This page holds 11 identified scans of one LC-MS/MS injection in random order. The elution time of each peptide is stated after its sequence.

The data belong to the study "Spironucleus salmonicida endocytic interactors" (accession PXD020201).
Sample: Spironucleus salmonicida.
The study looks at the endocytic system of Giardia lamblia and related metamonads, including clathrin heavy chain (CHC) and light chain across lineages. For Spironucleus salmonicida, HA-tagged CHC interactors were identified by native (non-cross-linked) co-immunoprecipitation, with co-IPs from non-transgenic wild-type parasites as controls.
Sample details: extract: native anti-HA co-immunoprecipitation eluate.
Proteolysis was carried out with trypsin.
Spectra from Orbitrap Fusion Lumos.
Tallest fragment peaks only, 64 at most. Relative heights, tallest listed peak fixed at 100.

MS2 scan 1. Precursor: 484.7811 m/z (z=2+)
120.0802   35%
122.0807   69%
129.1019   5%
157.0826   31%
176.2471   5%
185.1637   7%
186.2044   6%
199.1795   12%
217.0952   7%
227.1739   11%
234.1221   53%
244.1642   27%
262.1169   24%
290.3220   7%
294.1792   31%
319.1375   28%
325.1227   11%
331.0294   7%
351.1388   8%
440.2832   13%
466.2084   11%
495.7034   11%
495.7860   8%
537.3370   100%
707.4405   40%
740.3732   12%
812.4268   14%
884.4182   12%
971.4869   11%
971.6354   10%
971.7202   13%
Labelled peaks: 244.1642 is y2, 440.2832 is y4, 537.3370 is y5, 707.4405 is y7, 262.1169 is b2, 319.1375 is b3, 129.1019 is y1-H2O, 234.1221 is a2, 294.1792 is PPV internal, 120.0802 is immonium F
Match: NFGLPPVPK
Assignment confidence: secure
RT (min): 27.0

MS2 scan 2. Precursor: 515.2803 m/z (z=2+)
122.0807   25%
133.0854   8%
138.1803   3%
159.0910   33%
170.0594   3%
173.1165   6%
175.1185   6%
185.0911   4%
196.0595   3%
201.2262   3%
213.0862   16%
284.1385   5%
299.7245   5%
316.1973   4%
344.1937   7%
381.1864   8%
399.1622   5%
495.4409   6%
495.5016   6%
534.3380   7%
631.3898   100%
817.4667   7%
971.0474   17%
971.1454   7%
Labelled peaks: 175.1185 is y1, 534.3380 is y4, 631.3898 is y5, 316.1973 is y5^2, 817.4667 is y6, 213.0862 is b2, 399.1622 is b3, 185.0911 is a2, 284.1385 is PW internal, 344.1937 is PVF internal, 159.0910 is immonium W
Match: DPWPVFLR
Assignment confidence: secure
RT (min): 33.5

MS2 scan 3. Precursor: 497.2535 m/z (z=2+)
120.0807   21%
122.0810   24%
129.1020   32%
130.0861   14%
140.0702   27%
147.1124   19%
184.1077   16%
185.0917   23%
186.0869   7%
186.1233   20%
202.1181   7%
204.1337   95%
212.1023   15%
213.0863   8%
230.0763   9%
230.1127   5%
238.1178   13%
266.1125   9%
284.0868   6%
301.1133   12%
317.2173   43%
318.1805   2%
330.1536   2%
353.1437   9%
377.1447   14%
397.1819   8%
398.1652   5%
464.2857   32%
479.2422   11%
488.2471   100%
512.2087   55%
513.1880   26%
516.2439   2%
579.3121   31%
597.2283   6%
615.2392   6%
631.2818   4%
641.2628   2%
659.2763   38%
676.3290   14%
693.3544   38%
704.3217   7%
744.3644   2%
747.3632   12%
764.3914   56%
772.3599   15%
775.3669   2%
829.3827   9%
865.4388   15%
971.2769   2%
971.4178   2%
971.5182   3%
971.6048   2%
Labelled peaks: 147.1124 is y1, 204.1337 is y2, 317.2173 is y3, 464.2857 is y4, 579.3121 is y5, 693.3544 is y6, 764.3914 is y7, 865.4388 is y8, 230.1127 is b2, 129.1020 is y1-H2O, 130.0861 is y1-NH3, 186.1233 is y2-H2O, 676.3290 is y6-NH3, 747.3632 is y7-NH3, 212.1023 is b2-H2O, 213.0863 is b2-NH3, 397.1819 is b4-H2O, 398.1652 is b4-NH3, 512.2087 is b5-H2O, 513.1880 is b5-NH3, 659.2763 is b6-H2O, 772.3599 is b7-H2O, 829.3827 is b8-H2O, 202.1181 is a2, 488.2471 is p-H2O^2, 186.0869 is AN internal, 230.0763 is ND internal, 301.1133 is AND internal, 318.1805 is FLG internal, 377.1447 is NDF internal, 120.0807 is immonium F
Match: QTANDFLGK
Assignment confidence: secure
RT (min): 20.6

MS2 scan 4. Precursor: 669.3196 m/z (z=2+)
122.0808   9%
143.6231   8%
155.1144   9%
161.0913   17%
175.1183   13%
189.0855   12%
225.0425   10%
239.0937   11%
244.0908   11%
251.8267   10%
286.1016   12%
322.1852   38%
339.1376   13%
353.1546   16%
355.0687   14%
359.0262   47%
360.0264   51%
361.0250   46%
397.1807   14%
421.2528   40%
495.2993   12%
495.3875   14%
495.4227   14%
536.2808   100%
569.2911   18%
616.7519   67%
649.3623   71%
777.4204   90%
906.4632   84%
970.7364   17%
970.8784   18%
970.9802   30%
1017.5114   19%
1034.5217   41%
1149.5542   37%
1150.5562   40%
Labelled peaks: 175.1183 is y1, 322.1852 is y2, 421.2528 is y3, 536.2808 is y4, 649.3623 is y5, 777.4204 is y6, 906.4632 is y7, 1034.5217 is y8, 1149.5542 is y9, 189.0855 is b2, 286.1016 is b3-H2O, 161.0913 is a2, 244.0908 is DQ internal, 1150.5562 is y9 13C
Match: STDQEQIDVFR
Assignment confidence: secure
RT (min): 24.5

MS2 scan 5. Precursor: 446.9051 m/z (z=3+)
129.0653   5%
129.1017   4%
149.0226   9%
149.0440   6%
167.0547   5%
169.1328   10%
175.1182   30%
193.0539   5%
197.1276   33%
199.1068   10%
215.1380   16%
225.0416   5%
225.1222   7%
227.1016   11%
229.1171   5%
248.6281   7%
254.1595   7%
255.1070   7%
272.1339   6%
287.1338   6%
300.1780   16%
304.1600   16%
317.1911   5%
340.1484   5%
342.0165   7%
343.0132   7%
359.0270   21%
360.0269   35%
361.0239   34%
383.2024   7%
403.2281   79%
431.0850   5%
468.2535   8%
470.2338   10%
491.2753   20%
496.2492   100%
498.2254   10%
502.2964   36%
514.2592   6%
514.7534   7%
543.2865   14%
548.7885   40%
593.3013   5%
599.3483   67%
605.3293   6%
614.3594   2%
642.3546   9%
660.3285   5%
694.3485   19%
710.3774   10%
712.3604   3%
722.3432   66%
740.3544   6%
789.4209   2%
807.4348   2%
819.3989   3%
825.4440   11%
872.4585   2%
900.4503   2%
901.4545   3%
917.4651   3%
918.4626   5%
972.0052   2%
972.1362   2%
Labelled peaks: 175.1182 is y1, 304.1600 is y2, 403.2281 is y3, 502.2964 is y4, 599.3483 is y5, 300.1780 is y5^2, 825.4440 is y7, 491.2753 is y8^2, 548.7885 is y9^2, 605.3293 is y10^2, 514.2592 is b4, 740.3544 is b6, 287.1338 is y2-NH3, 710.3774 is y6-H2O, 807.4348 is y7-H2O, 225.1222 is b2-H2O, 340.1484 is b3-H2O, 496.2492 is b4-H2O, 248.6281 is b4-H2O^2, 593.3013 is b5-H2O, 722.3432 is b6-H2O, 819.3989 is b7-H2O, 918.4626 is b8-H2O, 215.1380 is a2, 712.3604 is a6, 169.1328 is PV-CO internal, 197.1276 is PV internal, 199.1068 is PE-CO internal, 227.1016 is PE internal, 229.1171 is ID internal, 254.1595 is RP internal, 272.1339 is DR internal, 383.2024 is RPE internal, 498.2254 is DRPE internal
Match: EIDRPEPVVER
Assignment confidence: secure
RT (min): 17.8

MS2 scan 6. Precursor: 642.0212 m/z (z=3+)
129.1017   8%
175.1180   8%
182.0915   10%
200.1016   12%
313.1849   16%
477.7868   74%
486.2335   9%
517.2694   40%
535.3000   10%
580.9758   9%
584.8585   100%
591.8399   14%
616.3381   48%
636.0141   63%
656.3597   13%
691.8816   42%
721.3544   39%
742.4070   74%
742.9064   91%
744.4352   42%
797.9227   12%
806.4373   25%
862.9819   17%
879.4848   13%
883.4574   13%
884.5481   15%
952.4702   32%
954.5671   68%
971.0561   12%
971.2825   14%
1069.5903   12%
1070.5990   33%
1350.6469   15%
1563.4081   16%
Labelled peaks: 175.1180 is y1, 517.2694 is y5, 616.3381 is y6, 744.4352 is y7, 954.5671 is y9, 477.7868 is y9^2, 1069.5903 is y10, 535.3000 is y10^2, 591.8399 is y11^2, 656.3597 is y12^2, 691.8816 is y13^2, 742.4070 is y14^2, 806.4373 is y15^2, 862.9819 is y16^2, 200.1016 is b2, 313.1849 is b3, 797.9227 is y15-NH3^2, 182.0915 is b2-H2O, 952.4702 is b9-H2O, 636.0141 is p-H2O^3, 742.9064 is y14^2 13C
Match: QALQTAEIDPLKVAAAER
Assignment confidence: secure
RT (min): 27.2

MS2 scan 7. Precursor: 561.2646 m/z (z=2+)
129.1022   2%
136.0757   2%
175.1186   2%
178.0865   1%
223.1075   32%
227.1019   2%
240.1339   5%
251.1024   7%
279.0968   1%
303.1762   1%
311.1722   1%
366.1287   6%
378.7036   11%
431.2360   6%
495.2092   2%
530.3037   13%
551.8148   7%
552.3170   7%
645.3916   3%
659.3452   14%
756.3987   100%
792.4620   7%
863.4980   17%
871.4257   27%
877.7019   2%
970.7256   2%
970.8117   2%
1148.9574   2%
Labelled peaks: 175.1186 is y1, 303.1762 is y2, 431.2360 is y3, 530.3037 is y4, 659.3452 is y5, 756.3987 is y6, 378.7036 is y6^2, 871.4257 is y7, 251.1024 is b2, 366.1287 is b3, 223.1075 is a2, 227.1019 is PE internal, 279.0968 is YD internal, 136.0757 is immonium Y
Match: SYDPEVQQR
Assignment confidence: secure
RT (min): 15.6

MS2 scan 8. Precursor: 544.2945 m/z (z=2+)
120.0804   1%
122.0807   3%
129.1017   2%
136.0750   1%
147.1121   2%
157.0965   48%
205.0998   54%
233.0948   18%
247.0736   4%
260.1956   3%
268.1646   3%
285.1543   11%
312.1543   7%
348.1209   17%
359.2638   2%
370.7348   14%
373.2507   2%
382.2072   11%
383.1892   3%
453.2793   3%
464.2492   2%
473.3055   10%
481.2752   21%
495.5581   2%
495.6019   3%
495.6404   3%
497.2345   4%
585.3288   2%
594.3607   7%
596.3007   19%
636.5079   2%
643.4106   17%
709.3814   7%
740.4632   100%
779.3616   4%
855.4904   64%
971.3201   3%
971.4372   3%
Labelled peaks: 147.1121 is y1, 260.1956 is y2, 359.2638 is y3, 473.3055 is y4, 643.4106 is y6, 740.4632 is y7, 370.7348 is y7^2, 855.4904 is y8, 233.0948 is b2, 348.1209 is b3, 129.1017 is y1-H2O, 205.0998 is a2, 247.0736 is MD internal, 268.1646 is PVA internal, 285.1543 is VAN internal, 312.1543 is DPV internal, 382.2072 is PVAN internal, 383.1892 is DPVA internal, 481.2752 is PVANV internal, 594.3607 is PVANVL internal
Match: TMDPVANVLK
Assignment confidence: secure
RT (min): 26.6

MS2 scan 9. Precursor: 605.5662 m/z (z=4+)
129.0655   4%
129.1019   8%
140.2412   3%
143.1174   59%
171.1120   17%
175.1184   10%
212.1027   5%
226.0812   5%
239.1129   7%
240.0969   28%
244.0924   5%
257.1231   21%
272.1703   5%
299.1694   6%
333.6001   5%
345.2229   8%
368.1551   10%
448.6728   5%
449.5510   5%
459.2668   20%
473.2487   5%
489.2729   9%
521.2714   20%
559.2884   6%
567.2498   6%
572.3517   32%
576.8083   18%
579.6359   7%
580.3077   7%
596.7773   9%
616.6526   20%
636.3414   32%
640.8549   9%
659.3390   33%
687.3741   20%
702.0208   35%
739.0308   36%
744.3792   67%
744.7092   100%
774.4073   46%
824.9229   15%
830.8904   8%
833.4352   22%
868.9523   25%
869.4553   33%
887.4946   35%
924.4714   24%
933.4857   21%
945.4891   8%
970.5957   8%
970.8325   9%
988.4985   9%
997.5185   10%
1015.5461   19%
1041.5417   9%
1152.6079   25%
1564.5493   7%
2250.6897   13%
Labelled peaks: 175.1184 is y1, 345.2229 is y3, 459.2668 is y4, 572.3517 is y5, 687.3741 is y6, 774.4073 is y7, 887.4946 is y8, 1015.5461 is y9, 1152.6079 is y10, 576.8083 is y10^2, 640.8549 is y11^2, 833.4352 is y14^2, 868.9523 is y15^2, 579.6359 is y15^3, 171.1120 is b2, 299.1694 is b3, 824.9229 is y14-NH3^2, 988.4985 is y17-NH3^2, 143.1174 is a2, 257.1231 is QQ internal, 869.4553 is y15^2 13C
Match: AVQQQQAEQQKHQLSDLNGLR
Assignment confidence: secure
RT (min): 19.9

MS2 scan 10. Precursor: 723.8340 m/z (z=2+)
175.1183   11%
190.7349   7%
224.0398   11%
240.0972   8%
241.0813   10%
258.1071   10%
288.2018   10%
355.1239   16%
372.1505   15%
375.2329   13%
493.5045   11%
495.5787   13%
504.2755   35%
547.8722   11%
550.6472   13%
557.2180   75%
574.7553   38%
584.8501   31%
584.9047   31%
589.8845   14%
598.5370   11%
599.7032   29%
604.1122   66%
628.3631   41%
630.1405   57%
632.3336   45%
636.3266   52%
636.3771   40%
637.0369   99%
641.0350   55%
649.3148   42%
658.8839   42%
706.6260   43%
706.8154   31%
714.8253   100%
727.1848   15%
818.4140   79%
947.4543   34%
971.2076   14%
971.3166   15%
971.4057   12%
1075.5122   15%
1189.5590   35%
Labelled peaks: 175.1183 is y1, 288.2018 is y2, 375.2329 is y3, 504.2755 is y4, 632.3336 is y5, 818.4140 is y6, 947.4543 is y7, 1075.5122 is y8, 1189.5590 is y9, 258.1071 is b2, 372.1505 is b3, 240.0972 is b2-H2O, 241.0813 is b2-NH3, 355.1239 is b3-NH3, 714.8253 is p-H2O^2
Match: QENQEWQESLR
Assignment confidence: secure
RT (min): 21.4

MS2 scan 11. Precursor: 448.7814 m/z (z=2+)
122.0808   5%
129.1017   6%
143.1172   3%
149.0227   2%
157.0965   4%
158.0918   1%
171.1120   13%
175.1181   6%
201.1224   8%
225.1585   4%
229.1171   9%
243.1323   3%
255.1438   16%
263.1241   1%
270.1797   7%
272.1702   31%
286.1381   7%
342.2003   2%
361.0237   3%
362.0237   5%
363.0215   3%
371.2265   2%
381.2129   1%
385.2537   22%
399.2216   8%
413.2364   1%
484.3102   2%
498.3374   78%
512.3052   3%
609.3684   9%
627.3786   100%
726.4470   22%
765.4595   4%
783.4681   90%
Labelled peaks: 175.1181 is y1, 272.1702 is y2, 385.2537 is y3, 498.3374 is y4, 627.3786 is y5, 726.4470 is y6, 783.4681 is y7, 171.1120 is b2, 270.1797 is b3, 399.2216 is b4, 512.3052 is b5, 158.0918 is y1-NH3, 255.1438 is y2-NH3, 609.3684 is y5-H2O, 765.4595 is y7-H2O, 381.2129 is b4-H2O, 143.1172 is a2, 371.2265 is a4, 484.3102 is a5, 129.1017 is GV-CO internal, 157.0965 is GV internal, 201.1224 is VE-CO internal, 229.1171 is VE internal, 243.1323 is EL internal, 286.1381 is GVE internal, 342.2003 is VEL internal
Match: LGVELIPR
Assignment confidence: secure
RT (min): 27.6